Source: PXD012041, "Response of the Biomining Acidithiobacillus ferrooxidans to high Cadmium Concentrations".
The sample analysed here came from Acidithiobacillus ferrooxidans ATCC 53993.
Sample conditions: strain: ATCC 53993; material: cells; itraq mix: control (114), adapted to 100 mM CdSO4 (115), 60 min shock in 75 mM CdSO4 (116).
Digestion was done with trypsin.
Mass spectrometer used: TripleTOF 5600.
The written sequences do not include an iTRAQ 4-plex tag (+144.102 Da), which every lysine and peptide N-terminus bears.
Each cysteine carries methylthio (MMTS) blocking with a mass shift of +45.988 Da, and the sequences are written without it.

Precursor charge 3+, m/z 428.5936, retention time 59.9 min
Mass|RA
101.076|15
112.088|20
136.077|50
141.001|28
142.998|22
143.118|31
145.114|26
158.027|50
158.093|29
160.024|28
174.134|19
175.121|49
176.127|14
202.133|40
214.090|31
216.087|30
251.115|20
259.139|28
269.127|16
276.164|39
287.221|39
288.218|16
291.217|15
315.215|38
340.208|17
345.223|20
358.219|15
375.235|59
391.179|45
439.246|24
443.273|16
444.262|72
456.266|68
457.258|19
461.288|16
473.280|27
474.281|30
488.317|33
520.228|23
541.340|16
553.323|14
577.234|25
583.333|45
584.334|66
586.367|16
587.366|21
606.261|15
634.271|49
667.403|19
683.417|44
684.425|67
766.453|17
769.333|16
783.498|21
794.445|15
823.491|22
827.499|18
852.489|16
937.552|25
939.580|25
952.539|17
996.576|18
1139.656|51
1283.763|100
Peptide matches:
* GLERPLQGLR picked at isotope +1	90%
Modifications: only the fixed ones
Molecular formula: C53[13C]3H99N18[15N]O15
Monoisotopic mass: 1281.7639 Da
Share of listed intensity explained: 33%
Observed mass: 1282.759 Da (M+1 peak)
Order not fixed by the main ion series: G8-L9
Fragment ions: 112.088 = imm. R-NH3, 158.093 = y1-NH3+, 174.134 = a1+, 175.121 = y1+, 176.127 = y1+ iso1, 202.133 = b1+, 287.221 = a2+, 315.215 = b2+, 340.208 = b5-H2O++, 345.223 = y3+, 444.262 = b3+, 473.280 = y4+, 583.333 = b4-NH3+, 584.334 = b4-NH3+ iso1, 586.367 = y5+, 587.366 = y5+ iso1, 683.417 = y6+, 684.425 = y6+ iso1